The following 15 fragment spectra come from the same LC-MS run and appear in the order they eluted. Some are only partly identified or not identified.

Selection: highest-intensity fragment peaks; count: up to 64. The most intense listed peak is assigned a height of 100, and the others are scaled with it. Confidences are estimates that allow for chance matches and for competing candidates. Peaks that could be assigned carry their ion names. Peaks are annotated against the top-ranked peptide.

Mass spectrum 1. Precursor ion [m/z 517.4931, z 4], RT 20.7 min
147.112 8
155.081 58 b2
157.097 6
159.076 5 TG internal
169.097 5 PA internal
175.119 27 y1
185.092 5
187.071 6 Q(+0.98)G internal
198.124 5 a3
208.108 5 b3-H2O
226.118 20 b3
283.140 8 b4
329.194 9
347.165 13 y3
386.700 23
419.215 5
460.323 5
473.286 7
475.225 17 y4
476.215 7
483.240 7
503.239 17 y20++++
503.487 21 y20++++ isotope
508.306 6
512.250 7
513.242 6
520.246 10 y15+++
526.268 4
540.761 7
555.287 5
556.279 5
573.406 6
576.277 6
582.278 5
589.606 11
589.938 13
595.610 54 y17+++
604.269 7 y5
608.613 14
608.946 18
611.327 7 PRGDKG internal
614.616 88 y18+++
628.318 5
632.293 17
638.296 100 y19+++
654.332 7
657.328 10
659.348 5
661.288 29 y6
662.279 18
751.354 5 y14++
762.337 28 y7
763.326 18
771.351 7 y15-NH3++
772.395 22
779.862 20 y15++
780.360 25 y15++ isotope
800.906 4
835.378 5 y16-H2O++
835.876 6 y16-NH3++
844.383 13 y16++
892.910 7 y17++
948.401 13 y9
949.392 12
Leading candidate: GPAGPQ(+0.98)GPRGDKGETGEQGDR - 95%
Monoisotopic mass: 2065.9413 Da
Neutral mass: 2065.943 Da

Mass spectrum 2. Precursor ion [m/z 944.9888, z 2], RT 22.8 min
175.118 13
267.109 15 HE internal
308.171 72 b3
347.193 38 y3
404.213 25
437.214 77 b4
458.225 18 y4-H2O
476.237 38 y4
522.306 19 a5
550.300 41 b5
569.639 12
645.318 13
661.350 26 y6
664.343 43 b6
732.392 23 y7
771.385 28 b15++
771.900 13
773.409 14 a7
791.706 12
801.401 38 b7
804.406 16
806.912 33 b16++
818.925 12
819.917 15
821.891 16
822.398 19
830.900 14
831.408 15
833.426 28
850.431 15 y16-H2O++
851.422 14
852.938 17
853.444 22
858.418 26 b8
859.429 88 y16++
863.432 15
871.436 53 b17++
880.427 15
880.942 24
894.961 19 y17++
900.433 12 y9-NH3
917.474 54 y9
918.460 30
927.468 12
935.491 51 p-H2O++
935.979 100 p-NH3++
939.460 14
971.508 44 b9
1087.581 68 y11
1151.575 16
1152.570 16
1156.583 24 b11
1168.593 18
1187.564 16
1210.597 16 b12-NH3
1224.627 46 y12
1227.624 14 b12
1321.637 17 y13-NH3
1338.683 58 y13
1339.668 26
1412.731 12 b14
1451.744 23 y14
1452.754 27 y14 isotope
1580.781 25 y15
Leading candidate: VAHEINHGIGQAGKEAEK with an M+1 precursor - 99%
Monoisotopic mass: 1886.9599 Da
Neutral mass: 1887.963 Da (M+1 peak)

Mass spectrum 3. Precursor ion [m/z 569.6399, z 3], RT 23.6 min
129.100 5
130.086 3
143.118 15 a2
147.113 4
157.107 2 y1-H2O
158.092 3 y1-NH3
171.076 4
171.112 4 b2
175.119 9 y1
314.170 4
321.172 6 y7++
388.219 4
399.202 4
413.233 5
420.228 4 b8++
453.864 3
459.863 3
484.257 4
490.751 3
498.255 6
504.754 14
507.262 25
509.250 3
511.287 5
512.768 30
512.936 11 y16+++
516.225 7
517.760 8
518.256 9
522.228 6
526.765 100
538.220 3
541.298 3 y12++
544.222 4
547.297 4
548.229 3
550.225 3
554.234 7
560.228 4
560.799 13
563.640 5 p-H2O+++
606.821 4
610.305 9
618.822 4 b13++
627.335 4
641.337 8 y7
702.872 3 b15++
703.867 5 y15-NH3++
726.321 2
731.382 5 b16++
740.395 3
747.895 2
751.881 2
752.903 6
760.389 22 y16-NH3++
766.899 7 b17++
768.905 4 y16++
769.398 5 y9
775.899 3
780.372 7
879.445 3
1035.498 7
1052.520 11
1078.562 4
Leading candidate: GLP(+15.99)GERGRVGAP(+15.99)GPAGAR - 65%
Neutral mass: 1705.898 Da

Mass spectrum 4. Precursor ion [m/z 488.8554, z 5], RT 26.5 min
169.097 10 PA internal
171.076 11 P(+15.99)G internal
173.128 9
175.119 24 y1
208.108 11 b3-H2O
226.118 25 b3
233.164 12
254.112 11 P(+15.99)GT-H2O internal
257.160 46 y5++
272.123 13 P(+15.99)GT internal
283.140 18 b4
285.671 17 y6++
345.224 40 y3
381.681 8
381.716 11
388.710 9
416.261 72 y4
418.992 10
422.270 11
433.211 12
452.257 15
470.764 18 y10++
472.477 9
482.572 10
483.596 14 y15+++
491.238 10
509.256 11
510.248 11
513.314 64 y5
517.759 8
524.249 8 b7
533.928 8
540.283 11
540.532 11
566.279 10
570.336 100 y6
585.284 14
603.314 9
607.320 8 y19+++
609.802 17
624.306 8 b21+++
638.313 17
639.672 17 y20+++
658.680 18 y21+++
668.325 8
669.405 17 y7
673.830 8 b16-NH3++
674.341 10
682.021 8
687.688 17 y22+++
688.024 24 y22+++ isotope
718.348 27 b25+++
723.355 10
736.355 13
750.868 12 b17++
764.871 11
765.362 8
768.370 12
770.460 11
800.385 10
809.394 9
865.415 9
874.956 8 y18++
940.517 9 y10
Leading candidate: GPAGPSGPAGKDGRTGHP(+15.99)GTVGPAGIR - 70%
Neutral mass: 2439.241 Da

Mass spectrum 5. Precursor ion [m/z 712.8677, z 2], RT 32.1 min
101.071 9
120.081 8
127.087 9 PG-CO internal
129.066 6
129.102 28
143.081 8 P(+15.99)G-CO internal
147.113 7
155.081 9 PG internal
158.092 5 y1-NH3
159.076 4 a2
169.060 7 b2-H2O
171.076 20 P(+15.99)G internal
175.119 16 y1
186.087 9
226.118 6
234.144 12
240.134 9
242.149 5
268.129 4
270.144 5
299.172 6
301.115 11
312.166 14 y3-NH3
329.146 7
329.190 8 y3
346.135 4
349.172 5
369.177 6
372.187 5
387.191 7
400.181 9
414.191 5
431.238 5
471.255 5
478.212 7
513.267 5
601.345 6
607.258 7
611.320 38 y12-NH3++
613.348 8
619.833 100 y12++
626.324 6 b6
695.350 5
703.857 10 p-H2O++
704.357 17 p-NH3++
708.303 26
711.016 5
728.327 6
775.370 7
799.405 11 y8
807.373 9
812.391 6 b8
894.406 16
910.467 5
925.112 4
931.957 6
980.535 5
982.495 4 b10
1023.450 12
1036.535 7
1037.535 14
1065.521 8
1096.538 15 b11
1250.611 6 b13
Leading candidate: GEP(+15.99)GLRGEIGNPGR - 35%
Neutral mass: 1423.721 Da

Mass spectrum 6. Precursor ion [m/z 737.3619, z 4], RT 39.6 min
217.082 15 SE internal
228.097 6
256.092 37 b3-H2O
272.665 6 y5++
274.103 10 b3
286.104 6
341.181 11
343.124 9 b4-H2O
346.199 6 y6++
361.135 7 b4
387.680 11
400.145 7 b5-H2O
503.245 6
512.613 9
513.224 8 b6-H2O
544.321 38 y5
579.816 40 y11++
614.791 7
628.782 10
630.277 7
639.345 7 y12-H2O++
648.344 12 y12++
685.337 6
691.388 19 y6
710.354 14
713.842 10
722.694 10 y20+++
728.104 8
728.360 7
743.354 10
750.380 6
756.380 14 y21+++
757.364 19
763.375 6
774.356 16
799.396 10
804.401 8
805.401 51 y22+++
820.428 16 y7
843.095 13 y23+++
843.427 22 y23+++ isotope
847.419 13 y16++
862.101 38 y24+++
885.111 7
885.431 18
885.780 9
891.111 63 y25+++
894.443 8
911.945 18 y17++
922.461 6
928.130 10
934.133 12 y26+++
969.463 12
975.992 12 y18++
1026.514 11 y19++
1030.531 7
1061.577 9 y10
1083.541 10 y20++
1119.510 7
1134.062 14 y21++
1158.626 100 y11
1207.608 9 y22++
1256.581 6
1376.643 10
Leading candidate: GSESGIFTNTKESSSHHPGIAEFPSRGK with an M+2 precursor - 99%
Monoisotopic mass: 2943.4111 Da
Neutral mass: 2945.418 Da (M+2 peak)

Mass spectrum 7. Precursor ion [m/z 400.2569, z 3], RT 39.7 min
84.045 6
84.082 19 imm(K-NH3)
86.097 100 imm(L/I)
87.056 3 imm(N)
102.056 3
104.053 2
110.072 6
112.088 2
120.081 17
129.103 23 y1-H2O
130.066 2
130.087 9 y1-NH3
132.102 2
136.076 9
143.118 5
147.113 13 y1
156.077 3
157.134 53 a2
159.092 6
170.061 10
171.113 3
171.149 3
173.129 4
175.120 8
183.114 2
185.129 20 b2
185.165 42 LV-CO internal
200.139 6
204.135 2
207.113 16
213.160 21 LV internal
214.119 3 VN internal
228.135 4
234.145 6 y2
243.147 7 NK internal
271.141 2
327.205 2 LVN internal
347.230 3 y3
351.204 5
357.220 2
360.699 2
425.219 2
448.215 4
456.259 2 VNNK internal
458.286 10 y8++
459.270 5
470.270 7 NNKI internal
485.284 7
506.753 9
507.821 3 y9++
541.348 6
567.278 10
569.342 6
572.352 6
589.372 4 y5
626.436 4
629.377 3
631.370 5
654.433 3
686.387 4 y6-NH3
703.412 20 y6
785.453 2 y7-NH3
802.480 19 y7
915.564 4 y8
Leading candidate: ALVLVNNKISK - 99%
Monoisotopic mass: 1197.7445 Da
Neutral mass: 1197.749 Da

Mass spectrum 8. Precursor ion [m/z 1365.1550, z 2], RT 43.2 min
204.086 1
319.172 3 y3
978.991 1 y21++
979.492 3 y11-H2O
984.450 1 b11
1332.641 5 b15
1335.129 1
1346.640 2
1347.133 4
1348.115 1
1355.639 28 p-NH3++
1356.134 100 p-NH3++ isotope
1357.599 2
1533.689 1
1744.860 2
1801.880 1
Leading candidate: QGPSGASGERGPPGPMGPP(+15.99)GLAGPPGESGR with an M+2 precursor - 20%; alternatively QGPSGASGERGPPGPMGPPGLAGPP(+15.99)GESGR with an M+2 precursor - 15%; alternatively QGPSGASGERGPP(+15.99)GPMGPPGLAGPPGESGR with an M+2 precursor - 15%
Neutral mass: 2728.295 Da (M+2 peak)

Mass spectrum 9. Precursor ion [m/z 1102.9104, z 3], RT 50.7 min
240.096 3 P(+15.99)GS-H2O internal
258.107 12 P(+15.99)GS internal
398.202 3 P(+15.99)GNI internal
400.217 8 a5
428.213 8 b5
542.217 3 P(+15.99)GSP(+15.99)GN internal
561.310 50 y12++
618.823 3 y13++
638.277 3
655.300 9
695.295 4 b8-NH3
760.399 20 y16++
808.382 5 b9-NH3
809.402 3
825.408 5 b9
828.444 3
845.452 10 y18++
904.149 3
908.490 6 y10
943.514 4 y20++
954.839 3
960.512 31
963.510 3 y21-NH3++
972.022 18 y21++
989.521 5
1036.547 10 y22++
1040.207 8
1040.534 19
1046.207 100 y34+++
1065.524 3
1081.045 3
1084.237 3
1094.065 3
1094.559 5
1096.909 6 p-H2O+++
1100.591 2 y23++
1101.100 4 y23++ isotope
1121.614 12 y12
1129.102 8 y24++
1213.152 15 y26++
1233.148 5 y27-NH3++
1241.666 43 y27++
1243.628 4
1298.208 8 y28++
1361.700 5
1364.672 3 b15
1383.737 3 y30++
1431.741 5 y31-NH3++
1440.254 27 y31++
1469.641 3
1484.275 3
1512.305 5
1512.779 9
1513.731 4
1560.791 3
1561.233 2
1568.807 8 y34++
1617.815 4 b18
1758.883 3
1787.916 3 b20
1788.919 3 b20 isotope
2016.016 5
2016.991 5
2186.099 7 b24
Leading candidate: GLP(+15.99)GSP(+15.99)GNIGPAGKEGPVGLP(+15.99)GIDGRP(+15.99)GPIGPAGAR - 35%
Neutral mass: 3305.709 Da

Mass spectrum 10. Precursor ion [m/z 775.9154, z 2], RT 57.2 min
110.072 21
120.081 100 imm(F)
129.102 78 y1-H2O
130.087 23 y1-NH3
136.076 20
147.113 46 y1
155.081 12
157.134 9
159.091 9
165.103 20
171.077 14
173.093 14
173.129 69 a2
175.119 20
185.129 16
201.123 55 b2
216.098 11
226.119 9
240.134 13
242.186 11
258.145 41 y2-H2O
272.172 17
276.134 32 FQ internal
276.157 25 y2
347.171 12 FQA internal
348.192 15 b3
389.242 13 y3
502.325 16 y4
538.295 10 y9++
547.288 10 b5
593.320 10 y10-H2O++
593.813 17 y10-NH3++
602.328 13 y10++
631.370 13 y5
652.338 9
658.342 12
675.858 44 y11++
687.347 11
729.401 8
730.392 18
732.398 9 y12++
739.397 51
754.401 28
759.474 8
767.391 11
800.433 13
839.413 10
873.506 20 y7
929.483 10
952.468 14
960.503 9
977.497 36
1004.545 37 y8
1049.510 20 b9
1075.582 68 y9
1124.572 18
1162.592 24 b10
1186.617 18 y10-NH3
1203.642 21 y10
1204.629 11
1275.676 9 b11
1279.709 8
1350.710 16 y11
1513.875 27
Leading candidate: SLFQAMNKELIEK - 99%
Monoisotopic mass: 1549.8174 Da
Neutral mass: 1549.816 Da

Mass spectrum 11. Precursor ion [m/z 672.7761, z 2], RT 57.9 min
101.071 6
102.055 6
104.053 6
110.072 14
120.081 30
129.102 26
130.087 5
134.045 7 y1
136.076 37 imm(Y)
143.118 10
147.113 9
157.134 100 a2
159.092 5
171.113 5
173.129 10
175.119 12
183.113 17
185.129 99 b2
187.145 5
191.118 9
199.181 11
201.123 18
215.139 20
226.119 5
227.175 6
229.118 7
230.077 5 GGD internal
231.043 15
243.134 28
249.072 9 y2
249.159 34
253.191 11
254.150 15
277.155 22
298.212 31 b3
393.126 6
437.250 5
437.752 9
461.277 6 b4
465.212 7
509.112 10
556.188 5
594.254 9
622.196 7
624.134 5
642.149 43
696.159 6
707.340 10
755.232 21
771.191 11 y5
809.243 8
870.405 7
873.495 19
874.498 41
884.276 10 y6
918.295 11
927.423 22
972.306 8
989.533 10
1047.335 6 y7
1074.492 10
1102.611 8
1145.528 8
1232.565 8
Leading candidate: ALLYLC(+305.07)GGDD - 80%
Neutral mass: 1343.538 Da

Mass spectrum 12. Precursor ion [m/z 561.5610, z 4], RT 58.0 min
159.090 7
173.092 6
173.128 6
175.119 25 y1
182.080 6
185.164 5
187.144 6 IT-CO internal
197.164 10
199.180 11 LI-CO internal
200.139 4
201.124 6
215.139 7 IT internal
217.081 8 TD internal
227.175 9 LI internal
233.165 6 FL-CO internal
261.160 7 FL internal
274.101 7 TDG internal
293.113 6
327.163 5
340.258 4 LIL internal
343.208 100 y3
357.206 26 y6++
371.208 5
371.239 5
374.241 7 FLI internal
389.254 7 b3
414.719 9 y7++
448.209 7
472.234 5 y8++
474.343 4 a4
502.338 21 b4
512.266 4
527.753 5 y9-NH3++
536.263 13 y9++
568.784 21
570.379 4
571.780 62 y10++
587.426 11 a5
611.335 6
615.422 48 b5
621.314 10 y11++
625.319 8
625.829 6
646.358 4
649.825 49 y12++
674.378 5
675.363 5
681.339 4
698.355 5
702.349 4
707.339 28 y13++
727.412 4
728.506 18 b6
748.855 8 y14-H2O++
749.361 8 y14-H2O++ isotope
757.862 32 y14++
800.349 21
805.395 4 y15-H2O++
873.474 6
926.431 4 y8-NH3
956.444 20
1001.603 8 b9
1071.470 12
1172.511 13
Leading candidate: KFLILITDGVAQDDVRDPAR with an M+1 precursor - 99%
Monoisotopic mass: 2241.2117 Da
Neutral mass: 2242.215 Da (M+1 peak)

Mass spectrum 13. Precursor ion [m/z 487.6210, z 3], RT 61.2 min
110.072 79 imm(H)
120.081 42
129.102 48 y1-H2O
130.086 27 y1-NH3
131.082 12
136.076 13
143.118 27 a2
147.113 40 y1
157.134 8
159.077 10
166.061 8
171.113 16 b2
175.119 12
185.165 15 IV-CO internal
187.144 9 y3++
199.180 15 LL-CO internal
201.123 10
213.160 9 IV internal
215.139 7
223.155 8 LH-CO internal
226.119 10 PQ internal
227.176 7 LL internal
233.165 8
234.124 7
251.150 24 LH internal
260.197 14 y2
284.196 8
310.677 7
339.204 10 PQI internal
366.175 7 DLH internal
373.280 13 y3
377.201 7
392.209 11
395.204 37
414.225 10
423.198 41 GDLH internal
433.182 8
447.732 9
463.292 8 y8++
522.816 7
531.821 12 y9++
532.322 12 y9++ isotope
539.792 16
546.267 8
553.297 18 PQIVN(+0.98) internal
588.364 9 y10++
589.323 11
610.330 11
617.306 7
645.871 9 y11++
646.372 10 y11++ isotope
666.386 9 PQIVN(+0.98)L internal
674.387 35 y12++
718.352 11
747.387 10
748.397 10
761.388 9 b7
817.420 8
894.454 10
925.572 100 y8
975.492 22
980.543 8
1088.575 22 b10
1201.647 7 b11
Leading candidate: IGDLHPQIVN(+0.98)LLK - 90%; alternatively IGDLHPQ(+0.98)IVNLLK - 5%
Monoisotopic mass: 1459.8399 Da
Neutral mass: 1459.841 Da

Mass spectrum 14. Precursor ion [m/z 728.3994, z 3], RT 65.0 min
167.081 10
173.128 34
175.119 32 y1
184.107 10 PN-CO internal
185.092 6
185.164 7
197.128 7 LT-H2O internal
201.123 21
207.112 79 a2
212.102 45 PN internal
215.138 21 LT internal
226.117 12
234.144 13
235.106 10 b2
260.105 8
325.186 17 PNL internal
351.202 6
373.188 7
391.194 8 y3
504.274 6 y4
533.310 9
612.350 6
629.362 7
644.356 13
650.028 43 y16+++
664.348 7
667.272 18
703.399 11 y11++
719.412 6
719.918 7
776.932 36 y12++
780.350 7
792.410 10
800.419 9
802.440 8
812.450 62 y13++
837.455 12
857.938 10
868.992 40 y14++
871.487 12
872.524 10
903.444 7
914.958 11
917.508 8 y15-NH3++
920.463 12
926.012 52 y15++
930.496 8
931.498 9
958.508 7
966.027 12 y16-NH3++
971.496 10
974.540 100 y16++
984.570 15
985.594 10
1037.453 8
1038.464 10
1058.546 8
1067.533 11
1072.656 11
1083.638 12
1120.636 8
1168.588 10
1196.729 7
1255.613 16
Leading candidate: SFPNLAFIRLNYNKLTDR with an M+1 precursor - 99%
Monoisotopic mass: 2181.1695 Da
Neutral mass: 2182.176 Da (M+1 peak)

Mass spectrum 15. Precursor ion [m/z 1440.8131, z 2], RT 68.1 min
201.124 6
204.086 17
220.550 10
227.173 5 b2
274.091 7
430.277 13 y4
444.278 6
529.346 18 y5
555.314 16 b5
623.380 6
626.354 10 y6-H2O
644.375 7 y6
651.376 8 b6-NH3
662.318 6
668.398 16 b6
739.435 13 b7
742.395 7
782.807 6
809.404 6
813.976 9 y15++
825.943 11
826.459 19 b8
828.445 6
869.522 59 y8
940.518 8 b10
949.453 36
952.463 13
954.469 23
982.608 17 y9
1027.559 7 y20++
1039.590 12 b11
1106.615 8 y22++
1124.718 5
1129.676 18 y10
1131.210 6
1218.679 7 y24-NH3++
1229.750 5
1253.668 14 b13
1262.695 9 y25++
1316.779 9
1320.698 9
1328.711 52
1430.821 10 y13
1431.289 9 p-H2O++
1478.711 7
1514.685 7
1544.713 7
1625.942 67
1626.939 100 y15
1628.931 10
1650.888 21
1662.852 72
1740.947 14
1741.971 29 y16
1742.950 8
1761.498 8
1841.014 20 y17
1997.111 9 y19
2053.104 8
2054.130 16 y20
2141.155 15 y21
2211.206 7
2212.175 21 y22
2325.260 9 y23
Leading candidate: LLEAQIASGGVVDPVN(+0.98)SVFLPKDVALAR with an M+1 precursor - 90%
Monoisotopic mass: 2878.5804 Da
Neutral mass: 2879.612 Da (M+1 peak)

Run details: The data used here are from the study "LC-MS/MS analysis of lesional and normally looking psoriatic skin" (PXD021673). Sample organism: Homo sapiens. Conditions of this sample: material: healthy skin; clinical group: healthy volunteer. Digestion enzyme: trypsin. Fragment spectra were generated by HCD and measured on Q Exactive.